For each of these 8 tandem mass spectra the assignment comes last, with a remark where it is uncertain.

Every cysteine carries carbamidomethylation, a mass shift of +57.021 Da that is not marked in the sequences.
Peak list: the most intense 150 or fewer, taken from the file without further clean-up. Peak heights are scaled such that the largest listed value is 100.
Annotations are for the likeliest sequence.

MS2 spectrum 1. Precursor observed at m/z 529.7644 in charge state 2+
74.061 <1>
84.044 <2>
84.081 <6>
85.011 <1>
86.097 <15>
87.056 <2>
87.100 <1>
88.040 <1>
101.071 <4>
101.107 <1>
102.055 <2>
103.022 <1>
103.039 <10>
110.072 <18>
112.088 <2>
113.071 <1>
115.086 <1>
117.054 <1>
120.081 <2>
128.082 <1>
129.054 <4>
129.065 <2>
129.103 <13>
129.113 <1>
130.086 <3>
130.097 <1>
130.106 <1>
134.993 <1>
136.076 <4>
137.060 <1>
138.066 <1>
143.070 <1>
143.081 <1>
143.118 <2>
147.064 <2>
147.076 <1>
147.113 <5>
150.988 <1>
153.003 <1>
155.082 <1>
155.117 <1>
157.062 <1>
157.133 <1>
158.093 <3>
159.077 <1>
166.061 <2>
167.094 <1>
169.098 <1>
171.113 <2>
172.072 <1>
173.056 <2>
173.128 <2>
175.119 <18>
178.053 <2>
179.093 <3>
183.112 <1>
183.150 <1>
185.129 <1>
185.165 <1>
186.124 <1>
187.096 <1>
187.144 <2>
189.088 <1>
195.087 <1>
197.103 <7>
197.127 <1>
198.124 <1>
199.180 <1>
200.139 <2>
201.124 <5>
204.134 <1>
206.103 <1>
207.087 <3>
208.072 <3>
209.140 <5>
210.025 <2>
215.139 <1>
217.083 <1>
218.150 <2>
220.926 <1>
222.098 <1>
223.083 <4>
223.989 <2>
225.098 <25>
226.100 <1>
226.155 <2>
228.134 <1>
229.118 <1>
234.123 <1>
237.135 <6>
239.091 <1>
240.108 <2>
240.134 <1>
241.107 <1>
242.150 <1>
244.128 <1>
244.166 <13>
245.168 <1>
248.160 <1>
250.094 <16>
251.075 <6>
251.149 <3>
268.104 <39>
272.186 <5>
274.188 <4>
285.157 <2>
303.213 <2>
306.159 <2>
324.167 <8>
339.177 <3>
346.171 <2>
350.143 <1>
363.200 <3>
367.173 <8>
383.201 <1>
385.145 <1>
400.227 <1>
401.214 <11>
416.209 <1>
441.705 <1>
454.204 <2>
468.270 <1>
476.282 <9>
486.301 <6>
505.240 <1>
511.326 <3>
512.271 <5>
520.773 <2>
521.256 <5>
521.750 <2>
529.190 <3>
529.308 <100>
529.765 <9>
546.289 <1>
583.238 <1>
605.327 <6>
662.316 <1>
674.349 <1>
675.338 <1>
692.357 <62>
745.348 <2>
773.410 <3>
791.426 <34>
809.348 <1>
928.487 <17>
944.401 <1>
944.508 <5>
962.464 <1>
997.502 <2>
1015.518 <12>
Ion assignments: 175.119 is y1 | 363.200 is y3 | 476.282 is y4 | 605.327 is y5 | 692.357 is y6 | 791.426 is y7 | 928.487 is y8 | 268.104 is b2 | 367.173 is b3 | 454.204 is b4 | 158.093 is y1-NH3 | 346.171 is y3-NH3 | 674.349 is y6-H2O | 773.410 is y7-H2O | 250.094 is b2-H2O | 240.108 is a2 | 339.177 is a3 | 521.256 is p-NH3++ | 529.765 is p++ | 173.128 is internal-IS-CO | 183.112 is internal-IS-H2O | 189.088 is internal-ST | 201.124 is internal-IS | 209.140 is internal-HV-CO | 217.083 is internal-SE | 237.135 is internal-HV | 306.159 is internal-HVS-H2O | 324.167 is internal-HVS | 74.061 is imm T | 84.044 is imm E-H2O | 86.097 is imm L/I | 102.055 is imm E | 110.072 is imm H | 112.088 is imm R-NH3 | 129.113 is imm R | 87.100 is imm L/I isotope
Assignment: (+43.01)-SHVSEISTR
Reliability: 0.85
Alternative assignments: something else, 0.15
Calculated mass: 1057.5152 Da | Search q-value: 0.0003 | Species: Saccharomyces cerevisiae | Residues whose order the peaks leave open: S7-T8

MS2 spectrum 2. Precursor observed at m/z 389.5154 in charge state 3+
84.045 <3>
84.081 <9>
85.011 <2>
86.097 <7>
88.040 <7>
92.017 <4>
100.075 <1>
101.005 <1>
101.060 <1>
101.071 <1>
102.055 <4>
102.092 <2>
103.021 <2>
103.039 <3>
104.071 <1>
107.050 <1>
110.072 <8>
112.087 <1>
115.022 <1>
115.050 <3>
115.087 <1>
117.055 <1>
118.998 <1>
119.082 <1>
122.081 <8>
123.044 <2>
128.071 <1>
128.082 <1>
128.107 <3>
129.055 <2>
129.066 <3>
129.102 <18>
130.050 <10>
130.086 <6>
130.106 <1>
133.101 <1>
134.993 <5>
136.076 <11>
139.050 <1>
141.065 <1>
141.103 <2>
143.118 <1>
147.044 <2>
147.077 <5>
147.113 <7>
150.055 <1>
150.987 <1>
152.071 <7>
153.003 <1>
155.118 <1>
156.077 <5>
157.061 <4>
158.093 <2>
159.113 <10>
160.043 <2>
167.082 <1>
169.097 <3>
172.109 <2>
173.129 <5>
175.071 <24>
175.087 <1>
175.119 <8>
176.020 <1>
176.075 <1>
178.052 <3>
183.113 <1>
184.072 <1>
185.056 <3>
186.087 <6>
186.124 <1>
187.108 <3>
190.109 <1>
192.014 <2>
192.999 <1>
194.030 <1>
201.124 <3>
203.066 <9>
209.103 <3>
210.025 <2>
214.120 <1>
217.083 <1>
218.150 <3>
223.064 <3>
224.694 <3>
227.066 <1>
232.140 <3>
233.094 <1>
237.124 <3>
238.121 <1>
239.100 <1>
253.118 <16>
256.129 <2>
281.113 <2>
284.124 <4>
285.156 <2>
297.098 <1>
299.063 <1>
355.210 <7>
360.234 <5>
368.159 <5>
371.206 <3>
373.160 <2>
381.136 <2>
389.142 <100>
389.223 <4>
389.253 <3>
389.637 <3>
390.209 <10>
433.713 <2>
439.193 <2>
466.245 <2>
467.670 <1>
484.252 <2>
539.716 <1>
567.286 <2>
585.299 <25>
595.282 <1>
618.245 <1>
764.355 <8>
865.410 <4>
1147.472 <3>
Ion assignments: no ion series assigned
Assignment: unassigned

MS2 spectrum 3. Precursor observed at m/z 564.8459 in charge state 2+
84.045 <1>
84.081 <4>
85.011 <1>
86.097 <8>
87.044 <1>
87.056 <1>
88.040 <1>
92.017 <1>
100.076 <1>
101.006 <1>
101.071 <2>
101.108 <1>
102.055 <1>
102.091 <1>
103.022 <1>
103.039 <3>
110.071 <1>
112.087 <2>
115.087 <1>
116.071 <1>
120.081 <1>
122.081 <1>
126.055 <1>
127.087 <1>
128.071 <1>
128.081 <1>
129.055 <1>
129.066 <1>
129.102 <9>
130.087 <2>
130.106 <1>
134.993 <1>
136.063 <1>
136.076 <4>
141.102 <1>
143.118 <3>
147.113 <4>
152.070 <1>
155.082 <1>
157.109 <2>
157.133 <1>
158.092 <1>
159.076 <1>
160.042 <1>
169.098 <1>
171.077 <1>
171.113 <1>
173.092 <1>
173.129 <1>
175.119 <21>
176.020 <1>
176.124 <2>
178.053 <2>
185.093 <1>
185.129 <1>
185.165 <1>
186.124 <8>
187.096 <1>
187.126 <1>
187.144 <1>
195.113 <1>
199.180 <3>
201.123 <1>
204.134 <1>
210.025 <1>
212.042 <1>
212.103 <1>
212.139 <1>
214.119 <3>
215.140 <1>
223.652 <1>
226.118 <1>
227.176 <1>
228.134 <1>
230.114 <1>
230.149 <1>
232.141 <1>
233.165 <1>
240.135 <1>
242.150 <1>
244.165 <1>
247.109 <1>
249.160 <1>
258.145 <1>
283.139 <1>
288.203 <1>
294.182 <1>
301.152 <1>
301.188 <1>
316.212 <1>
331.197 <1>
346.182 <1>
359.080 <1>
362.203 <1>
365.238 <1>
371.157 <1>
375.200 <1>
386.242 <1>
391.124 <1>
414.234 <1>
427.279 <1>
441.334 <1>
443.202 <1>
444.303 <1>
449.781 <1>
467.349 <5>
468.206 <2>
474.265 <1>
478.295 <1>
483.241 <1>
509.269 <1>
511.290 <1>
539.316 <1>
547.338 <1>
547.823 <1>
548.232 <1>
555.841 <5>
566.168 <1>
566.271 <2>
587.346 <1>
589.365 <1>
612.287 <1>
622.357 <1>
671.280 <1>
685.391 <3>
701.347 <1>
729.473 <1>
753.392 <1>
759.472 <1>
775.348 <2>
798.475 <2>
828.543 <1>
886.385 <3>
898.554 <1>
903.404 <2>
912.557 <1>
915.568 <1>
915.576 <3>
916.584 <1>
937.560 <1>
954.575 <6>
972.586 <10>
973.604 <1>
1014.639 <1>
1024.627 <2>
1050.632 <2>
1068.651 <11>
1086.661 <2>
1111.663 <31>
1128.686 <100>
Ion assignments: 175.119 is y1 | 444.303 is y3 | 729.473 is y5 | 365.238 is y5++ | 828.543 is y6 | 915.576 is y7 | 1014.639 is y8 | 214.119 is b2 | 301.152 is b3 | 685.391 is b6 | 798.475 is b7 | 954.575 is b8 | 157.109 is y1-H2O | 158.092 is y1-NH3 | 427.279 is y3-NH3 | 898.554 is y7-NH3 | 449.781 is y7-NH3++ | 283.139 is b3-H2O | 539.316 is b5-NH3 | 87.056 is a1 | 186.124 is a2 | 555.841 is p-H2O++ | 1128.686 is p | 84.045 is imm E-H2O | 86.097 is imm L/I | 102.055 is imm E | 112.087 is imm R-NH3 | 176.124 is y1 isotope | 187.126 is a2 isotope | 916.584 is y7 isotope
Assignment: NVSVK(+28.03)EIRR
Reliability: 0.85
Alternative assignments: something else, 0.15
Calculated mass: 1127.6775 Da | Species: Saccharomyces cerevisiae | Residues whose order the peaks leave open: K5-E6

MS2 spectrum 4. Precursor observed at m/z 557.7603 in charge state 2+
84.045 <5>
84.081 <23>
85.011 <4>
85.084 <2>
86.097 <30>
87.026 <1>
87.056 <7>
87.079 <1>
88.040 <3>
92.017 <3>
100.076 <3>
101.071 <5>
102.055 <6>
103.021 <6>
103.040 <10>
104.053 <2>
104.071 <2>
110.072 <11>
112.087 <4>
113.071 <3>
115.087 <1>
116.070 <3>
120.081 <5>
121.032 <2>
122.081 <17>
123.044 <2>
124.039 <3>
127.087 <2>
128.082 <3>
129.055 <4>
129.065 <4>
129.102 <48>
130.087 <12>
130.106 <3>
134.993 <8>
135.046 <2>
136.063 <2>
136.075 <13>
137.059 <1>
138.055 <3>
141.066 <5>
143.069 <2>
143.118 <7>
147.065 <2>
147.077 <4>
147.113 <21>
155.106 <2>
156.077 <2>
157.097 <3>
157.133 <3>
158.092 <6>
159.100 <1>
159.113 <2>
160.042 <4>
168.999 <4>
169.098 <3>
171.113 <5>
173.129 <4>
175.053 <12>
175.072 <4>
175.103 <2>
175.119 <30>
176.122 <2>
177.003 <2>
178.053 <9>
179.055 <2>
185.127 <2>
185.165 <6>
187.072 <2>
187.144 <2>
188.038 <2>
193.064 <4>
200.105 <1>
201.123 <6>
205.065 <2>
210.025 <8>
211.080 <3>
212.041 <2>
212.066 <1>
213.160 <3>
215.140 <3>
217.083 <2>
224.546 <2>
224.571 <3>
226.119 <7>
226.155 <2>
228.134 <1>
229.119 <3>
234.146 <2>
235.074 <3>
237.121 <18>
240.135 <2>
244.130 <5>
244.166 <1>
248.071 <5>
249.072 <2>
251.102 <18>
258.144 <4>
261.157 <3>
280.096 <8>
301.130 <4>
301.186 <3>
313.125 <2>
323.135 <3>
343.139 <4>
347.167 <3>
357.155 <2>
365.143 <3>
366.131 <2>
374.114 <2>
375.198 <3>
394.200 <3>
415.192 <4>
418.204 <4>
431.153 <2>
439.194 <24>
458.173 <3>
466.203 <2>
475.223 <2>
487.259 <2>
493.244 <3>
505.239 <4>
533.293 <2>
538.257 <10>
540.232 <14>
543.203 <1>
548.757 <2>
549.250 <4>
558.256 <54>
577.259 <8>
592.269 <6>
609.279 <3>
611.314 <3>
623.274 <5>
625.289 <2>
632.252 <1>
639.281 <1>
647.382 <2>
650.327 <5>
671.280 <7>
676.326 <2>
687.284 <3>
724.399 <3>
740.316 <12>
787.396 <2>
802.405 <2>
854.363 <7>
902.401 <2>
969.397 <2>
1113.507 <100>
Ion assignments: 147.113 is y1 | 261.157 is y2 | 375.198 is y3 | 577.259 is y5 | 676.326 is y6 | 211.080 is b2 | 439.194 is b4 | 538.257 is b5 | 625.289 is b6 | 740.316 is b7 | 854.363 is b8 | 129.102 is y1-H2O | 130.087 is y1-NH3 | 244.130 is y2-NH3 | 548.757 is p-H2O++ | 549.250 is p-NH3++ | 431.153 is internal-SDNN | 84.081 is imm K-NH3 | 86.097 is imm L/I | 87.056 is imm N | 88.040 is imm D | 110.072 is imm H | 85.084 is imm K-NH3 isotope | 130.106 is y1-H2O isotope
Assignment: H(+15.99)GIDVSDNNK
Reliability: 0.70
Alternative assignments: something else, 0.30

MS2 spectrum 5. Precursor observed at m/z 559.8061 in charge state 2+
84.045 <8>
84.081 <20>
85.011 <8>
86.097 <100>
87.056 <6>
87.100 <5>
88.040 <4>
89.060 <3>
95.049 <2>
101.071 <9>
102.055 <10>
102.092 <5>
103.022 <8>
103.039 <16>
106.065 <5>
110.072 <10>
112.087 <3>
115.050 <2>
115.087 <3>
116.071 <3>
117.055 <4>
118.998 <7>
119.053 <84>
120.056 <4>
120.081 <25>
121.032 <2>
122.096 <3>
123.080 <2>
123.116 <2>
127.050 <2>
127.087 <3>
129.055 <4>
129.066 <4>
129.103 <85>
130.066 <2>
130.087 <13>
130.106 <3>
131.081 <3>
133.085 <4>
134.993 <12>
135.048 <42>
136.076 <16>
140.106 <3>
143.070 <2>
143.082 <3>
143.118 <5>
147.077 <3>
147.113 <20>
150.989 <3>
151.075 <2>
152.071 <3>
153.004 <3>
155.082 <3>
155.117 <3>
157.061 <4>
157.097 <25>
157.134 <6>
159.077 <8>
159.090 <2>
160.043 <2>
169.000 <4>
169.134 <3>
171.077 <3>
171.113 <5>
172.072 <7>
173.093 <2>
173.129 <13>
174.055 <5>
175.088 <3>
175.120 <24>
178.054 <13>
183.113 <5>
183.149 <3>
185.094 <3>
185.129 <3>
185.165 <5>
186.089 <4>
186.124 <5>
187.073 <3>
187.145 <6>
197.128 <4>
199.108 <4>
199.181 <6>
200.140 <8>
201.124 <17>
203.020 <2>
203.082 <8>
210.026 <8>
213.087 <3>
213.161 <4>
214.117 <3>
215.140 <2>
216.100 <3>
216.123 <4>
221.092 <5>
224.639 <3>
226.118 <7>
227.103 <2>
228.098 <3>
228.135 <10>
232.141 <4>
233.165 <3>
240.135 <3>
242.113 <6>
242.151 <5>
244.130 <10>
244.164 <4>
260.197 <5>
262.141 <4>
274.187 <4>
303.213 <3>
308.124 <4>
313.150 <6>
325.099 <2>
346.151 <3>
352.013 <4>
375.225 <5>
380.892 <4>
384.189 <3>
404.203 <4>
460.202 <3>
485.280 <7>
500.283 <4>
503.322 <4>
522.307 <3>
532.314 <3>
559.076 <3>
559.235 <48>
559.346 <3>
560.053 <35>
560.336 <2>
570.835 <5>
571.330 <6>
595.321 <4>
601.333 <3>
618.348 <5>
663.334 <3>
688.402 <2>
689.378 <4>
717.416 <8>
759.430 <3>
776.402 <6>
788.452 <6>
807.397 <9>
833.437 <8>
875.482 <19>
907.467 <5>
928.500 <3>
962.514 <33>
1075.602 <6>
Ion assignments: 147.113 is y1 | 262.141 is y2 | 375.225 is y3 | 503.322 is y4 | 618.348 is y5 | 717.416 is y6 | 788.452 is y7 | 875.482 is y8 | 962.514 is y9 | 157.097 is b1 | 244.130 is b2 | 130.087 is y1-NH3 | 226.118 is b2-H2O | 313.150 is b3-H2O | 384.189 is b4-H2O | 129.103 is a1 | 84.081 is imm K-NH3 | 86.097 is imm L/I | 88.040 is imm D | 87.100 is imm L/I isotope | 130.106 is a1 isotope
Assignment: (+43.01)-ISSAVDKLDK
Reliability: 0.90
Calculated mass: 1117.5979 Da | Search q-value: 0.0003 | Species: Saccharomyces cerevisiae | Residues whose order the peaks leave open: none

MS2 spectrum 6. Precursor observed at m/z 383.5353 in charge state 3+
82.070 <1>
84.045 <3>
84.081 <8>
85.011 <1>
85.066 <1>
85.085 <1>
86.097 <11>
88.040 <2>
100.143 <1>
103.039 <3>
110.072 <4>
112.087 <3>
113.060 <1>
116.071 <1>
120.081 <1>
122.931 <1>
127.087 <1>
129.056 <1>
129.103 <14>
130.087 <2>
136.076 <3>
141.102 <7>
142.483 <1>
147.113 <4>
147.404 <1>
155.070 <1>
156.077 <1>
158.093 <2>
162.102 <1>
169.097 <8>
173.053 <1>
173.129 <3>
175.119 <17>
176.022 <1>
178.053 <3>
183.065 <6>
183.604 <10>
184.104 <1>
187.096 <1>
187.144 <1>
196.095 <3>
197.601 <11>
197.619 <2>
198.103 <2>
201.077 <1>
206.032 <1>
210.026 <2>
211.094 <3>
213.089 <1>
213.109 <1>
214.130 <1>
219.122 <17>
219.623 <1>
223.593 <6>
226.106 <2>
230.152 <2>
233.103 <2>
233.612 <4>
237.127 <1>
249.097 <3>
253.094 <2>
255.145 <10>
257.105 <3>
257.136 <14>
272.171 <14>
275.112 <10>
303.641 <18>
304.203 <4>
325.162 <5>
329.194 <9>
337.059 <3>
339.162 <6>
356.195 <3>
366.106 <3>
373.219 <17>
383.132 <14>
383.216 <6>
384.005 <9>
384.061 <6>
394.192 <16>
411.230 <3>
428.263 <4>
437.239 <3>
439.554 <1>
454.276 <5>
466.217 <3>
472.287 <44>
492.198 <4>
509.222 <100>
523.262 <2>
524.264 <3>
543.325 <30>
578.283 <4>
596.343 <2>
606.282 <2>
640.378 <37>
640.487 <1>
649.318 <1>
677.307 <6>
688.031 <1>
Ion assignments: 175.119 is y1 | 272.171 is y2 | 373.219 is y3 | 472.287 is y4 | 543.325 is y5 | 640.378 is y6 | 257.136 is b2 | 394.192 is b3 | 197.601 is b3++ | 509.222 is b4 | 303.641 is b5++ | 677.307 is b6 | 339.162 is b6++ | 158.093 is y1-NH3 | 255.145 is y2-NH3 | 356.195 is y3-NH3 | 454.276 is y4-H2O | 492.198 is b4-NH3 | 649.318 is a6 | 141.102 is internal-PA-CO | 169.097 is internal-PA | 213.089 is internal-DP | 253.094 is internal-HD | 88.040 is imm D | 110.072 is imm H | 112.087 is imm R-NH3 | 198.103 is b3++ isotope
Assignment: (+43.01)-GRHDPAVTPR
Reliability: 0.90
Calculated mass: 1147.5847 Da | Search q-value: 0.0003 | Species: Saccharomyces cerevisiae | Residues whose order the peaks leave open: G1-R2

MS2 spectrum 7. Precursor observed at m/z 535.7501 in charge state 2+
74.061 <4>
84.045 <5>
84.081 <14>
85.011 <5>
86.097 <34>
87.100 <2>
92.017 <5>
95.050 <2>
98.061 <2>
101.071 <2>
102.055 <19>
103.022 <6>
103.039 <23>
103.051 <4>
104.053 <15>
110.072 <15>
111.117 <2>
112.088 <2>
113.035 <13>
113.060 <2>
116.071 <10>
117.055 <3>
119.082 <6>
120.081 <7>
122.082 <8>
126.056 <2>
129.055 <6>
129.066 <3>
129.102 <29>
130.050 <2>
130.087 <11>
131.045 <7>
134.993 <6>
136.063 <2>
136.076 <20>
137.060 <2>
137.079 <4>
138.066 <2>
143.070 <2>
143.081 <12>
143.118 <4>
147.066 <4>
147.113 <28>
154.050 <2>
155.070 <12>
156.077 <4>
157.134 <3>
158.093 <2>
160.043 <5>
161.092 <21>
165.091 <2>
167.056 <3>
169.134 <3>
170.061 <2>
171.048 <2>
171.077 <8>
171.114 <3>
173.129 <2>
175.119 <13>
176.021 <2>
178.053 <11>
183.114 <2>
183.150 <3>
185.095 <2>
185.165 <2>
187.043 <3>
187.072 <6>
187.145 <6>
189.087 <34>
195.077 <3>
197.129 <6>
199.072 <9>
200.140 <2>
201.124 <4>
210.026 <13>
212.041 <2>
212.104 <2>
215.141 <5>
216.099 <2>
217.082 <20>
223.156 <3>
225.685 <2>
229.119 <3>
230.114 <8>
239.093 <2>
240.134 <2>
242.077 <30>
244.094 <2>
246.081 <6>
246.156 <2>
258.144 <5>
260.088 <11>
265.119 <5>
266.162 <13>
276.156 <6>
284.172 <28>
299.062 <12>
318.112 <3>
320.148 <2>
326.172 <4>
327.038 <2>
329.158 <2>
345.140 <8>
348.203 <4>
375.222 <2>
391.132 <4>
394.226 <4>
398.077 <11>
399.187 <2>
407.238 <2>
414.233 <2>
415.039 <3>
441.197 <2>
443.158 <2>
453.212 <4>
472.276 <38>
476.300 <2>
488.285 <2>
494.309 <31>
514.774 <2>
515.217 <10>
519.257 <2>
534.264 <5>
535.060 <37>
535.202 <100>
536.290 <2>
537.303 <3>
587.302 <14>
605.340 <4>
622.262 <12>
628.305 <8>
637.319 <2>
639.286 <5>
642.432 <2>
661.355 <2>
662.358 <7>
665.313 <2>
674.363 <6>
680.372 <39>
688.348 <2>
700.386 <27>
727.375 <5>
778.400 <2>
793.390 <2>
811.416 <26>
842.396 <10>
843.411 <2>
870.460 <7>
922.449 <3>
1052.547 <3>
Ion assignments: 147.113 is y1 | 284.172 is y2 | 494.309 is y4 | 680.372 is y6 | 811.416 is y7 | 131.045 is b1 | 260.088 is b2 | 391.132 is b3 | 129.102 is y1-H2O | 130.087 is y1-NH3 | 266.162 is y2-H2O | 476.300 is y4-H2O | 605.340 is y5-H2O | 662.358 is y6-H2O | 922.449 is y8-H2O | 242.077 is b2-H2O | 103.051 is a1 | 318.112 is internal-EMG | 348.203 is internal-PIH | 84.045 is imm E-H2O | 84.081 is imm K-NH3 | 86.097 is imm L/I | 102.055 is imm E | 104.053 is imm M | 110.072 is imm H | 87.100 is imm L/I isotope
Assignment: (+43.01)-SEMGEPIHK
Reliability: 0.90
Calculated mass: 1069.4862 Da | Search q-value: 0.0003 | Species: Saccharomyces cerevisiae | Residues whose order the peaks leave open: G4-E5, P6-I7

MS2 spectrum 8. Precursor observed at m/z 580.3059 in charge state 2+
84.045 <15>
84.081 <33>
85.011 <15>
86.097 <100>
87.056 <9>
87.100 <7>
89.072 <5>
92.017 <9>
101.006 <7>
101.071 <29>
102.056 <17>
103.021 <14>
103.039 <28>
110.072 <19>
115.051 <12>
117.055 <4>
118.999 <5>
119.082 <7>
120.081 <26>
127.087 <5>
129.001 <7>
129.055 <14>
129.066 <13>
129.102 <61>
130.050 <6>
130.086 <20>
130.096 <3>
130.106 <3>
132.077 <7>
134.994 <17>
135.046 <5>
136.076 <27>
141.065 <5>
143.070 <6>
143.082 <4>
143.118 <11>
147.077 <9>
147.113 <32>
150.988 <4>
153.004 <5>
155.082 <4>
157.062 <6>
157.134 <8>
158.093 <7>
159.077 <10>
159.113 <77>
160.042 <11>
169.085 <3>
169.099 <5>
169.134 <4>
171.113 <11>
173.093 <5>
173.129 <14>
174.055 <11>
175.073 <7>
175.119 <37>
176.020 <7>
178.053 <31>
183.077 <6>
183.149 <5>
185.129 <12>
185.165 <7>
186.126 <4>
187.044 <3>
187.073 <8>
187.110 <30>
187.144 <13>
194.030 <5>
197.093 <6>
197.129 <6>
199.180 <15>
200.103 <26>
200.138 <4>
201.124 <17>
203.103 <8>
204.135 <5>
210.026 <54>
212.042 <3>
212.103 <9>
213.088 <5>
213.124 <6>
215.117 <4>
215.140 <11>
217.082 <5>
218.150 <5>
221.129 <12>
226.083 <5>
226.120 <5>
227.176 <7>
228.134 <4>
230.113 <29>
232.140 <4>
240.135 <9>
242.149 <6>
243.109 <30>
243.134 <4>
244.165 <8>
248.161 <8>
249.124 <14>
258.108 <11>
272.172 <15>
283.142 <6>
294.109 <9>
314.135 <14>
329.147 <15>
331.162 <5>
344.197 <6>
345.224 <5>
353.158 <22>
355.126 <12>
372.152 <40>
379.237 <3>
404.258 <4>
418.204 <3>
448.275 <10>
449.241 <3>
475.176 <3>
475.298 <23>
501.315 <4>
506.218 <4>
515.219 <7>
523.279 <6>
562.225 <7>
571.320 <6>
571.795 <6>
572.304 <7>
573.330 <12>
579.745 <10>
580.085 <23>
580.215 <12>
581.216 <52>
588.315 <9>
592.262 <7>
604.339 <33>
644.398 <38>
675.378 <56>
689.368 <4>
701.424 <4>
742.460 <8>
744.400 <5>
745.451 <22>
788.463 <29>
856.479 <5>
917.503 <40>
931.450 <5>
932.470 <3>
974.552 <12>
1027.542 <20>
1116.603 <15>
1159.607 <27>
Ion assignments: 147.113 is y1 | 404.258 is y3 | 475.298 is y4 | 604.339 is y5 | 675.378 is y6 | 788.463 is y7 | 917.503 is y8 | 523.279 is y9++ | 115.051 is b1 | 243.109 is b2 | 372.152 is b3 | 129.102 is y1-H2O | 130.086 is y1-NH3 | 1027.542 is y9-H2O | 226.083 is b2-NH3 | 355.126 is b3-NH3 | 87.056 is a1 | 215.117 is a2 | 571.795 is p-NH3++ | 1159.607 is p | 84.045 is imm E-H2O | 84.081 is imm K-NH3 | 86.097 is imm L/I | 101.071 is imm Q | 102.056 is imm E | 87.100 is imm L/I isotope
Assignment: (+43.01)-AQELAEATRK
Reliability: 0.90
Calculated mass: 1158.5993 Da | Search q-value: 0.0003 | Species: Saccharomyces cerevisiae | Residues whose order the peaks leave open: T8-R9

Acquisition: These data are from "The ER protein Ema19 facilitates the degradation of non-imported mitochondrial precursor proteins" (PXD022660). The study covers Chlamydomonas reinhardtii and Saccharomyces cerevisiae. Yeast grown in full glucose medium, glass-bead lysis, GFP-Trap pull-down, on-bead trypsin digest, C18 stage tips; 30 cm C18 column, 90 min gradient, Q Exactive HF, data-dependent top15 HCD. For digestion, trypsin was used. The spectra were recorded on Q Exactive HF. Charge deconvolution was applied to those fragments whose charge was readable.